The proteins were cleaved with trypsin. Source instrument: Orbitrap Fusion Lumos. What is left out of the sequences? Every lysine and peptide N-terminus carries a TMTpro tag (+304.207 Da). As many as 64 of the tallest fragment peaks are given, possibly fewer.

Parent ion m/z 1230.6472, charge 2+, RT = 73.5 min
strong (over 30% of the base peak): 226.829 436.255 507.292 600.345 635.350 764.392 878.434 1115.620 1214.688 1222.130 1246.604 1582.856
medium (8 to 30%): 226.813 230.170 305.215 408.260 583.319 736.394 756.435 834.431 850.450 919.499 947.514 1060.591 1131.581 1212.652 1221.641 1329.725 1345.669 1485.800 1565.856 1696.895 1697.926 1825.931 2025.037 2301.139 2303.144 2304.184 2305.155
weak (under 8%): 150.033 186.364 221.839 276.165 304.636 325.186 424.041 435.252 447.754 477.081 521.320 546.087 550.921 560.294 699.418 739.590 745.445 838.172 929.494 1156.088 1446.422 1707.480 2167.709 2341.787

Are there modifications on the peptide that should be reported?
The answer is no.

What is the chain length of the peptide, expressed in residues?
Its length is 20 residues.

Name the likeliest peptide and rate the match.
MAQENPGVDVPVYGVPINTR
Reliability: very strong, 99%
Runners-up: nothing close

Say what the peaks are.
276.165 [y2] | 305.215 [tag ion] | 325.186 [internal PIN] | 408.260 [a1] | 436.255 [b1] | 507.292 [b2] | 583.319 [y5-NH3] | 600.345 [y5] | 635.350 [b3] | 699.418 [y6] | 736.394 [a4] | 756.435 [y7] | 764.392 [b4] | 878.434 [b5] | 919.499 [y8] | 1115.620 [y10] | 1131.581 [b8] | 1214.688 [y11] | 1221.641 [parent-H2O^2] | 1222.130 [parent-NH3^2] | 1246.604 [b9] | 1329.725 [y12] | 1345.669 [b10] | 1485.800 [y14] | 1582.856 [y15] | 1696.895 [y16] | 1825.931 [y17] | 2025.037 [y19]

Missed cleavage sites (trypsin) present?
Missed cleavages: none.